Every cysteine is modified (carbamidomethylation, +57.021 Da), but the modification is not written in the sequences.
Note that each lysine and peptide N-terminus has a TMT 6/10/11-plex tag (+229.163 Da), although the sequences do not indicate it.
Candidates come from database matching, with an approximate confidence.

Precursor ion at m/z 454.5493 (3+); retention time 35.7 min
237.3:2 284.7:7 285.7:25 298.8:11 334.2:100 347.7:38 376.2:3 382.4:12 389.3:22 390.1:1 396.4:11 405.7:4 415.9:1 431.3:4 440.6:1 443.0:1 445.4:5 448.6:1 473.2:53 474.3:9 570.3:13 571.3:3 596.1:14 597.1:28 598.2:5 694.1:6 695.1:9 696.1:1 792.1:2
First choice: S(+79.97)MS(+79.97)PPPK (very likely)
Modifications: phosphorylation on S1 and phosphorylation on S3
Mass error: -0.6 ppm
Matched intensity: 79%
Protein match: Serine/arginine-rich splicing factor 6 (Srsf6, Q3TWW8)
Position in protein: 314-320
Protein's organism: Mus musculus
Measured neutral mass: 1360.626 Da
Order not shown by the fragments: S1-S3
Marked peaks:
- y3^2, 285.7
- y4^2, 334.2
- b4-H3PO4^2, 347.7
- y1, 376.2
- b5-H3PO4^2 or b4^2, 396.4
- b5^2, 445.4
- y2, 473.2
- y2 iso1, 474.3
- y3, 570.3
- y3 iso1, 571.3
- b3-H3PO4, 597.1
- b3-H3PO4 iso1, 598.2
- b4-H3PO4, 694.1
- b3, 695.1
- b3 iso1, 696.1
- b4, 792.1

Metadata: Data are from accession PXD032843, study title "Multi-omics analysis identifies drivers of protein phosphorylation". Source species: Mus musculus. The study asks which genetic factors drive protein phosphorylation across genetically diverse mice. Heart, kidney and liver from one male and one female mouse of each of 58 Collaborative Cross strains were profiled for proteins, phosphopeptides and transcripts. Phosphorylation QTL were mapped and mediation analysis identified kinases and other regulators. Each run is a TMT multiplex of many mice. Digest: trypsin. Fragmented using CID. Low-resolution MS/MS; allow 0.5 m/z on fragment masses.